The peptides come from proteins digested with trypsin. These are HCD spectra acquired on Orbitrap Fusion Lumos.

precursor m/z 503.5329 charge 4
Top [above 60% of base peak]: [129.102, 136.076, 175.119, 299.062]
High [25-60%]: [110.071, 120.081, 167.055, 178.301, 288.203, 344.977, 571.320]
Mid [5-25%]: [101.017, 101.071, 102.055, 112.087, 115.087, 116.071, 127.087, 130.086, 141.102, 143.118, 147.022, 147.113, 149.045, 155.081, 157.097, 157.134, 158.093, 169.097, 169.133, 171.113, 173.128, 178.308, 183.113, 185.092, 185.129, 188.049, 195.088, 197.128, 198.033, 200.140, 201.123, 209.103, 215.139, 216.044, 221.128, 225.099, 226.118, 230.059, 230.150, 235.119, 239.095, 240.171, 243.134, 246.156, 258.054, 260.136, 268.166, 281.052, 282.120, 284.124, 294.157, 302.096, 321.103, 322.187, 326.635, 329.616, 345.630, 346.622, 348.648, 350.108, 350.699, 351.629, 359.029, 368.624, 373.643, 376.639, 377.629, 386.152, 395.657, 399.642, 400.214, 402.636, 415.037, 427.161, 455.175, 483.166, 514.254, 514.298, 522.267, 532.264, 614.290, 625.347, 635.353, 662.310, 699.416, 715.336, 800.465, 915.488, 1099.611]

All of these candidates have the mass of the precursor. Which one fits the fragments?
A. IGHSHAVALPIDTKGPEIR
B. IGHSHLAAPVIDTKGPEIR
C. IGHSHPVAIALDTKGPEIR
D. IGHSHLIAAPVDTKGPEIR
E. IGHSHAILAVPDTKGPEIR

(C)
b and y ion matches: 9 for A, 9 for B, 11 for C, 9 for D and 9 for E.

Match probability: 99%
Peak identities:
102.06,E immonium
110.07,H immonium
112.09,R-NH3 immonium
143.12,a2
158.09,y1-NH3
171.11,b2
175.12,y1
268.17,internal PVA
282.12,internal GHS
284.12,internal GPE
288.20,y2
400.21,b8 2+
514.25,b5-H2O
514.30,y4
532.26,b5
571.32,y5
699.42,y6
800.47,y7
915.49,y8
1099.61,y10